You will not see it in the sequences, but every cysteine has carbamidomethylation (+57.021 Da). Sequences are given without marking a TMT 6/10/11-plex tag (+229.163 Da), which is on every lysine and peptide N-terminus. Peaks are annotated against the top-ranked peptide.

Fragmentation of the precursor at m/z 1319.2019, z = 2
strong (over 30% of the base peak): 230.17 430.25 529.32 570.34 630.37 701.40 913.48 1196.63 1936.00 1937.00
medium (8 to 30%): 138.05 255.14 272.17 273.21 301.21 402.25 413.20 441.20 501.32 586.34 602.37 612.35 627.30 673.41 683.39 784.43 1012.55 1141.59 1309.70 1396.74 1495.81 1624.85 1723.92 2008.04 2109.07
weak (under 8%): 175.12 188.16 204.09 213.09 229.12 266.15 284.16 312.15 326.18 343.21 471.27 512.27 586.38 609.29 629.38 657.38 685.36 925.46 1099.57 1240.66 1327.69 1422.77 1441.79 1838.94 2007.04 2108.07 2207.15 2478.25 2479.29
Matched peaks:
- 175.12: y1
- 272.17: y2
- 343.21: y3
- 471.27: y4
- 570.34: y5
- 685.36: y6
- 784.43: y7
- 1099.57: y10
- 1196.63: y11
- 1309.70: y12
- 1396.74: y13
- 1495.81: y14
- 1838.94: y17
- 1936.00: y18
- 2007.04: y19
- 2108.07: y20
- 2207.15: y21
- 301.21: b1
- 430.25: b2
- 529.32: b3
- 630.37: b4
- 701.40: b5
- 913.48: b7
- 1012.55: b8
- 1141.59: b9
- 1240.66: b10
- 1327.69: b11
- 1624.85: b14
- 1723.92: b15
- 255.14: y2-NH3
- 326.18: y3-NH3
- 612.35: b4-H2O
- 683.39: b5-H2O
- 1422.77: b12-H2O
- 273.21: a1
- 402.25: a2
- 501.32: a3
- 602.37: a4
- 673.41: a5
- 213.09: internal PD
- 229.12: internal EV
- 266.15: internal PSV-H2O
- 284.16: internal PSV
- 312.15: internal PDV
- 413.20: internal PSVE
- 441.20: internal PDVE
- 512.27: internal PSVEV
- 627.30: internal PDVEVS
- 230.17: whole tag
- 1937.00: y18 isotope
- 2008.04: y19 isotope
- 2109.07: y20 isotope
Sequence: AEVTAPDVEVSLPSVEVDVQAPR selected as M+1
Confidence in the match: 0.90
Theoretical neutral mass: 2635.3908 Da
Bond coverage: 22 of 22
Observed mass: 2636.389 Da (M+1 peak)
Stretches of unproven order: none

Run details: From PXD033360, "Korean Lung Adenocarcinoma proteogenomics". The sample was obtained from Homo sapiens. The sample: material: lung tissue; clinical group: never-smoker lung adenocarcinoma without EGFR or ALK alteration; extract: tryptic peptides, high-pH reversed-phase fraction, global proteome; fraction: 20. Cleavage enzyme: trypsin. MS2 spectra: HCD, acquired on Q Exactive.